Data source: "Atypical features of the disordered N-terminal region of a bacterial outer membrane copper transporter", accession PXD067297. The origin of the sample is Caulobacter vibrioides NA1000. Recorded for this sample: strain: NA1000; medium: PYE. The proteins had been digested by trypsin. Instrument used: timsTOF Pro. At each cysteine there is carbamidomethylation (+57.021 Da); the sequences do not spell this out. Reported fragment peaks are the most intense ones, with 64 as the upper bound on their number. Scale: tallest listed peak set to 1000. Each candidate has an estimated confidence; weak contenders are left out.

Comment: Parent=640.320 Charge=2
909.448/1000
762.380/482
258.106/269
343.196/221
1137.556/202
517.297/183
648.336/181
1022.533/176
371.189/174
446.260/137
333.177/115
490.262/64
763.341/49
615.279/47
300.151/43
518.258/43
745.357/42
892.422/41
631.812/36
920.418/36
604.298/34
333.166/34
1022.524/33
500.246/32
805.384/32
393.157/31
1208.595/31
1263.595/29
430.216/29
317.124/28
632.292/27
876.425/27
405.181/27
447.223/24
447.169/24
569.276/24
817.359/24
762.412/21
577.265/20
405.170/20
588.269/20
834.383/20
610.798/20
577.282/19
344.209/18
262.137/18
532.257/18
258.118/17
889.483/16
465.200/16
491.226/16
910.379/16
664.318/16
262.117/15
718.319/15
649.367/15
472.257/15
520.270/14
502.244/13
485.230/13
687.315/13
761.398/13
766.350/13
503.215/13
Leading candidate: AADIFNMALADK, probability 99%
Calculated mass: 1278.6278 Da
Intensity explained: 83%
Measured neutral mass: 1278.625 Da
Order not shown by the fragments: D11-K12
Annotated peaks:
909.448/1000 y(8)
762.380/482 y(7)
258.106/269 b(3)
343.196/221 a(4)
1137.556/202 y(10)
517.297/183 y(5)
648.336/181 y(6)
1022.533/176 y(9)
371.189/174 b(4)
446.260/137 y(4)
333.177/115 y(3)
490.262/64 a(5)
763.341/49 b(7)
615.279/47 b(6)-17
300.151/43 ?
518.258/43 b(5)
745.357/42 y(7)-17
892.422/41 y(8)-17
631.812/36 p-17(2+)
920.418/36 ?
604.298/34 ?
333.166/34 ?
1022.524/33 ?
500.246/32 b(5)-18
805.384/32 ?
393.157/31 int FNM
1208.595/31 y(11)
1263.595/29 ?
430.216/29 ?
317.124/28 ?
632.292/27 b(6)
876.425/27 ?
405.181/27 ?
447.223/24 int ADIF
447.169/24 ?
569.276/24 y(10)(2+)
817.359/24 b(8)-17
762.412/21 ?
577.265/20 ?
405.170/20 ?
588.269/20 ?
834.383/20 b(8)
610.798/20 ?
577.282/19 ?
344.209/18 ?
262.137/18 y(2)
532.257/18 ?
258.118/17 ?
889.483/16 ?
465.200/16 ?
491.226/16 ?
910.379/16 ?
664.318/16 ?
262.117/15 int FN
718.319/15 ?
649.367/15 ?
472.257/15 ?
520.270/14 ?
502.244/13 ?
485.230/13 ?
687.315/13 ?
761.398/13 ?
766.350/13 ?
503.215/13 ?